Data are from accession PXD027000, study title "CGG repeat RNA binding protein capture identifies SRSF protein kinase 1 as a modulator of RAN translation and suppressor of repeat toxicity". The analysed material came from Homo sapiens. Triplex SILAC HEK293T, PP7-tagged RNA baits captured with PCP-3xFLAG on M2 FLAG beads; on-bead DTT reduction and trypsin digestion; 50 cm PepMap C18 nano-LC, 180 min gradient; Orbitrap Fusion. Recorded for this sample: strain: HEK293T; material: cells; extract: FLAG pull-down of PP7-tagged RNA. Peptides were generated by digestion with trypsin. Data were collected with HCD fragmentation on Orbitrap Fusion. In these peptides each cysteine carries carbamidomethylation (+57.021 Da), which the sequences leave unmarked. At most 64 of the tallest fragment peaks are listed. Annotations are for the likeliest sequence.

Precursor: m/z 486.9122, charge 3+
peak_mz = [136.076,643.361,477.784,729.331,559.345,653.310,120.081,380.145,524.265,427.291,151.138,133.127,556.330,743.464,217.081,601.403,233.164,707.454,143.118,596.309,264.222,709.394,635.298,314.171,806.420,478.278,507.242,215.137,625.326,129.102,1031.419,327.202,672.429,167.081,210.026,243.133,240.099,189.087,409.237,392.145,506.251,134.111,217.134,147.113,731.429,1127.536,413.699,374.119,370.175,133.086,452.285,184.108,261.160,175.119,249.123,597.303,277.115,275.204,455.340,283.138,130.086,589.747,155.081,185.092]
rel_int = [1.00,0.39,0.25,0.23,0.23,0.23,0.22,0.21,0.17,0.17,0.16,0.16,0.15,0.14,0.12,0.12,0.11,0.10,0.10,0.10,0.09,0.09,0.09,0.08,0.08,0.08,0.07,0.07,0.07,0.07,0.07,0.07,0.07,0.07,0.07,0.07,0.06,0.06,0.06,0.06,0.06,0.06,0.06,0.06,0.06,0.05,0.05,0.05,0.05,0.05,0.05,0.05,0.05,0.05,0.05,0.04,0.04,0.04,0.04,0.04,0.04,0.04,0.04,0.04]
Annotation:
* 151.138 = y1 +K[Label:2H(4)]
* 264.222 = y2 +L
* 427.291 = y3 +Y
* 556.330 = y4 +E
* 643.361 = y5 +S
* 806.420 = y6 +Y
* 409.237 = b3 +K[Label:2H(4)]FE
* 524.265 = b4 +D
* 653.310 = b5 +E
* 133.127 = y1-H2O
* 134.111 = y1-NH3
* 506.251 = b4-H2O
* 507.242 = b4-NH3
* 635.298 = b5-H2O
* 589.747 = b9-NH3++
* 189.087 = SE-CO internal
* 217.081 = SE internal
* 374.119 = EDE internal
* 380.145 = EYS internal
* 392.145 = FED internal
* 120.081 = imm. F
* 136.076 = imm. Y
Peptide matches:
  K[Label:2H(4)]FEDEYSEYLK[Label:2H(4)] [99%]
Modified residues: a SILAC label on K1 and a SILAC label on K11
Chemical formula: C67H87[2H]8N13O23
Calculated mass: 1457.7166 Da
Share of listed intensity explained: 53%
Backbone bonds with an ion: 8 of 10
Precursor neutral mass: 1457.715 Da
Residues the ladder does not order: K1-E3